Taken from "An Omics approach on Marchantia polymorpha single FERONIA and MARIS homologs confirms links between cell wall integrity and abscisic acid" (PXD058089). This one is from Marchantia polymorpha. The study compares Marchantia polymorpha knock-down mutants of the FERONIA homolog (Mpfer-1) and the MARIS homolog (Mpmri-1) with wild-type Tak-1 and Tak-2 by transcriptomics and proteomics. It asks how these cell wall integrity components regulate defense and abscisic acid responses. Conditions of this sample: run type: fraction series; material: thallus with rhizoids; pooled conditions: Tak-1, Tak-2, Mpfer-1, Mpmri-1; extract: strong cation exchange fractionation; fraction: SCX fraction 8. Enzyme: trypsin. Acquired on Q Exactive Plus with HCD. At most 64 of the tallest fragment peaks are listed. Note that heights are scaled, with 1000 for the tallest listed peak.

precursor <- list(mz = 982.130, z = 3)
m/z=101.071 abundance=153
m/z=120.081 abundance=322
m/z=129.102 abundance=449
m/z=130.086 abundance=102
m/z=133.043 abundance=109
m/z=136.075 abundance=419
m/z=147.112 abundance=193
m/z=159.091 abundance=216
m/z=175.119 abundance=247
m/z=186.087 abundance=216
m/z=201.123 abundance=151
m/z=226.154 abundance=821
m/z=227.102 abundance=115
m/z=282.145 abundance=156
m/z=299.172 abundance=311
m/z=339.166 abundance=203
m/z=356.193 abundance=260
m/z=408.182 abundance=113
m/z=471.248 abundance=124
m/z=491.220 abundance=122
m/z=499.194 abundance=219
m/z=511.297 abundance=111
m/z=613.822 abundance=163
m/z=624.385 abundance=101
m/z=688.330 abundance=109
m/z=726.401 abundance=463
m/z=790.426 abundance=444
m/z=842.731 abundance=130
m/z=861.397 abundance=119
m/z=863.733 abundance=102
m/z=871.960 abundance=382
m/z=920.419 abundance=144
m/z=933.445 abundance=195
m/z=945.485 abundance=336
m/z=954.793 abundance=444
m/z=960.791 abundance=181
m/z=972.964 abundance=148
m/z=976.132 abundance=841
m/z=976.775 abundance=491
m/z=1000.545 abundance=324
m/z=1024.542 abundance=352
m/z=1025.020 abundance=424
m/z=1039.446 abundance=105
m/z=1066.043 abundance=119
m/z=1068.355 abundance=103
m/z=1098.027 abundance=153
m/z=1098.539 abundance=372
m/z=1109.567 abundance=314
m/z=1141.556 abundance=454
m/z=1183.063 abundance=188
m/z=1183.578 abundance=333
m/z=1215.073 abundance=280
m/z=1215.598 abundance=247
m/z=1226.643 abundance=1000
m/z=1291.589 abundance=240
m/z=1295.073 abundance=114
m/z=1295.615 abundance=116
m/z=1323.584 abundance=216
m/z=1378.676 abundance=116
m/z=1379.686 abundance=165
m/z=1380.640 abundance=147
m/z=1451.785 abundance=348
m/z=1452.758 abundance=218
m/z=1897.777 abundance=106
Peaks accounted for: y1 +R = 175.12, y8 = 1000.55, y10 +PE = 1226.64, y10(2+) = 613.82, y12 +PK = 1451.79, y12(2+) = 726.40, y14(2+) +GA = 790.43, y15(2+) +Y = 871.96, y16(2+) +F = 945.49, y18(2+) +SA = 1024.54, y19(2+) +M(+15.99) = 1098.03, y20(2+) +S = 1141.56, y21(2+) +M(+15.99) = 1215.07, y22(2+) +C(+57.02) = 1295.07, y23(2+) +G = 1323.58, b2 +QG = 186.09, b3 +L = 299.17, b4 +G = 356.19, y19-CH4SO(2+) = 1066.04, b3-NH3 = 282.15, b4-NH3 = 339.17, b5-NH3 = 499.19, a1 = 101.07, p-CH4SO(3+) = 960.79, p-H2O(3+) = 976.13, internal-PK = 226.15, internal-PE = 227.10, immonium F = 120.08, immonium C(cam) = 133.04, immonium Y = 136.08, y19(2+) M+1 = 1098.54
Proposed sequence: QGLGC(+57.02)M(+15.99)SM(+15.99)SAFYGAPKPEPEMIELIR (0.99)
Mods: carbamidomethylation on C5, oxidation on M6 and oxidation on M8
Elemental formula: C127H202N32O40S4
Calculated mass: 2943.3639 Da
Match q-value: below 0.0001
Order not fixed by the main ion series: Q1-G2, S9-A10, G13-A14, P15-K16, P17-E18, P19-I25